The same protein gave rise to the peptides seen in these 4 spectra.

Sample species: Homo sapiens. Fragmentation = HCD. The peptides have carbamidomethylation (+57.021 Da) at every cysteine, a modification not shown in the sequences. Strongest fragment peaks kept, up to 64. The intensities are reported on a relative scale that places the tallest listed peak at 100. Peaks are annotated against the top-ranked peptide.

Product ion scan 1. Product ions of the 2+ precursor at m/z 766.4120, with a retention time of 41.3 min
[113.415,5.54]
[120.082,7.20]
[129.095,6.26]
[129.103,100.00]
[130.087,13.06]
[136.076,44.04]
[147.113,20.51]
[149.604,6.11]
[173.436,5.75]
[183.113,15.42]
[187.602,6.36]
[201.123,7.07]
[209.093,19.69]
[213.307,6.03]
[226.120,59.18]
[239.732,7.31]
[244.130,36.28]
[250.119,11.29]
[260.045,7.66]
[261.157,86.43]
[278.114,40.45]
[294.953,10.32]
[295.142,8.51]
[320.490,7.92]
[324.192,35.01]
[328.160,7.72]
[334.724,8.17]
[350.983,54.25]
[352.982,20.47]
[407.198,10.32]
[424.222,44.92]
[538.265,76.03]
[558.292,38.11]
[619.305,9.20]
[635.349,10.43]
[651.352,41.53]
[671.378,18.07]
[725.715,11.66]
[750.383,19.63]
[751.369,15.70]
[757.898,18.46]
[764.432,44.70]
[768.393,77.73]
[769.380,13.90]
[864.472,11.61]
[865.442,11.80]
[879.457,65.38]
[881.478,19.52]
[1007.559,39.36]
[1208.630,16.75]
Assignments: 129.103 y(1)-H2O | 130.087 y(1)-NH3 | 136.076 imm. Y | 147.113 y(1) | 183.113 a(2) | 201.123 internal LS | 244.130 y(2)-NH3 | 250.119 internal NY-CO | 261.157 y(2) | 278.114 internal NY | 324.192 b(3) | 407.198 y(3)-NH3 | 424.222 y(3) | 538.265 y(4) | 635.349 b(6)-H2O | 651.352 y(5) | 750.383 b(7)-H2O | 751.369 b(7)-NH3 | 757.898 p-NH3²⁺ | 764.432 y(6) | 768.393 b(7) | 879.457 y(7) | 881.478 b(8) | 1007.559 y(8) | 1208.630 y(10)
Interpretation: [Gln->pyro-Glu]-QVLSNKDLINYNK
How sure: 99%

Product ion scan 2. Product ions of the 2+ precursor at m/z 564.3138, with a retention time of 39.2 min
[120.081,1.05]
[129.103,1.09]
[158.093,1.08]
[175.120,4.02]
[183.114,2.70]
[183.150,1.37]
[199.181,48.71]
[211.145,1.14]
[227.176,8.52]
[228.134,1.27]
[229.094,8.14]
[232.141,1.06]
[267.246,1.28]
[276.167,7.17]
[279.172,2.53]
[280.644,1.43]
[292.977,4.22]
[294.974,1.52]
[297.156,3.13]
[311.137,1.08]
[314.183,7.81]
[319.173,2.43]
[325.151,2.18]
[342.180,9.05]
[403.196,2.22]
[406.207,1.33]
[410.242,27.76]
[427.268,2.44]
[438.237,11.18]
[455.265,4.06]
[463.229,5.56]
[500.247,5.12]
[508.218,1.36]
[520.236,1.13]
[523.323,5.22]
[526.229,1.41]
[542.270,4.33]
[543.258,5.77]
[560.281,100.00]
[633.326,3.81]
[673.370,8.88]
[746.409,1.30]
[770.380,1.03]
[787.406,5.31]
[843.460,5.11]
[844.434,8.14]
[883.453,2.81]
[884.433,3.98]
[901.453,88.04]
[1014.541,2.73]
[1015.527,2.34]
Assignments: 158.093 y(1)-NH3 | 175.120 y(1) | 183.150 internal LP-CO | 199.181 a(2) | 211.145 internal LP | 227.176 b(2) | 228.134 internal NL | 229.094 internal GGN | 232.141 y(2) | 280.644 y(6)²⁺ | 319.173 y(3) | 342.180 internal IGGN | 406.207 y(4) | 427.268 a(5) | 438.237 b(5)-NH3 | 455.265 b(5) | 463.229 y(5) | 542.270 y(6)-H2O | 543.258 y(6)-NH3 | 560.281 y(6) | 673.370 y(7) | 770.380 y(8)-NH3 | 787.406 y(8) | 844.434 y(9) | 884.433 y(10)-NH3 | 901.453 y(10) | 1014.541 y(11)
Interpretation: LIGGNLPGSSGR
How sure: 99%

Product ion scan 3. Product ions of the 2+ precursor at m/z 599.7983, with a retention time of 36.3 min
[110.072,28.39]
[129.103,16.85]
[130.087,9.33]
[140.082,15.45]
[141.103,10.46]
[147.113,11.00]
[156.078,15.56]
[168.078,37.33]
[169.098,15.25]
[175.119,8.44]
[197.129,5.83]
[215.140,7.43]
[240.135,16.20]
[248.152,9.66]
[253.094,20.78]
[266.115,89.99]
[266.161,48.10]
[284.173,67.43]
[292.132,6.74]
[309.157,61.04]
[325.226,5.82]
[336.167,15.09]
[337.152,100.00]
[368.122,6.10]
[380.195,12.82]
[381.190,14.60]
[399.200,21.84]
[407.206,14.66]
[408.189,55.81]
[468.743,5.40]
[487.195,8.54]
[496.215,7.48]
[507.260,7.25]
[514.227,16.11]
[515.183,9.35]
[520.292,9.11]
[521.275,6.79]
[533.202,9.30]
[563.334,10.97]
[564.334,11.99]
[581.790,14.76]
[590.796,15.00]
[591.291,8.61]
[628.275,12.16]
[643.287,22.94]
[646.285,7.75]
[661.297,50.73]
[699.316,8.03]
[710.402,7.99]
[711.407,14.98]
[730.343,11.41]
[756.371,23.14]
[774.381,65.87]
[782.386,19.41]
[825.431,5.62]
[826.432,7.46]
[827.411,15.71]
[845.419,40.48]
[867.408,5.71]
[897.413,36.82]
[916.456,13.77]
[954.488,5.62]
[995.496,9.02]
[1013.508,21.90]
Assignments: 110.072 imm. H | 129.103 y(1)-H2O | 130.087 y(1)-NH3 | 141.103 internal PA-CO | 147.113 y(1) | 168.078 b(2)-H2O | 169.098 internal PA | 240.135 internal PAA | 253.094 internal DH | 266.115 b(3)-NH3 | 266.161 y(2)-H2O | 284.173 y(2) | 336.167 b(4)-H2O | 337.152 b(4)-NH3 | 368.122 internal DDH | 381.190 y(3)-H2O | 399.200 y(3) | 407.206 b(5)-H2O | 408.189 b(5)-NH3 | 496.215 y(4)-H2O | 507.260 y(9)²⁺ | 514.227 y(4) | 520.292 b(6)-H2O | 521.275 b(6)-NH3 | 590.796 p-H2O²⁺ | 591.291 p-NH3²⁺ | 643.287 y(5)-H2O | 661.297 y(5) | 756.371 y(6)-H2O | 774.381 y(6) | 782.386 b(8)-H2O | 827.411 y(7)-H2O | 845.419 y(7) | 897.413 b(9)-H2O | 916.456 y(8) | 995.496 y(9)-H2O | 1013.508 y(9)
Interpretation: QGPAALFDDHK
How sure: 99%

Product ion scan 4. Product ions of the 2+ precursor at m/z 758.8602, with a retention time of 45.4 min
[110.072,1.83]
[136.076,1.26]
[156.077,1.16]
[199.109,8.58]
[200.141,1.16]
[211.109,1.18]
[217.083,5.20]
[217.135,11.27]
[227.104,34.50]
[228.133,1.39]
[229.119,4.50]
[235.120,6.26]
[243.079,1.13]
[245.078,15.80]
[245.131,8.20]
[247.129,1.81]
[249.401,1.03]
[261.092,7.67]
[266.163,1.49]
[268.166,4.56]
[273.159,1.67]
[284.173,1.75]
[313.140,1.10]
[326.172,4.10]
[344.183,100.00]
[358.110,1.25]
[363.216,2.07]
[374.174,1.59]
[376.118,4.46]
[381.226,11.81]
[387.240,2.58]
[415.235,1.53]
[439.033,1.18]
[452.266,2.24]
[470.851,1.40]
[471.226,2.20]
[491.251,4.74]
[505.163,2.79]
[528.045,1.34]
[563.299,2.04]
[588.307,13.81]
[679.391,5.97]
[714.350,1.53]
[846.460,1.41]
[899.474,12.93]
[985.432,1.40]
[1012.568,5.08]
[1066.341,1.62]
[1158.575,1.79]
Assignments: 110.072 imm. H | 136.076 imm. Y | 217.083 a(2) | 245.078 b(2) | 266.163 y(2)-H2O | 284.173 y(2) | 358.110 b(3)-H2O | 363.216 y(3)-H2O | 374.174 internal MEL | 376.118 b(3) | 381.226 y(3) | 452.266 y(4) | 505.163 b(4) | 563.299 y(5)-NH3 | 679.391 y(6) | 899.474 y(8) | 1012.568 y(9)
Interpretation: DEMELGYVQAPHK
How sure: 99%

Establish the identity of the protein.
Protein-arginine deiminase type-3 (PADI3, Q9ULW8).

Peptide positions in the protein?
QGPAALFDDHK (188-198), DEMELGYVQAPHK (350-362), LIGGNLPGSSGR (429-440), QVLSNKDLINYNK (530-542).

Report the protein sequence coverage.
In residues: 49 of 664, or 7%.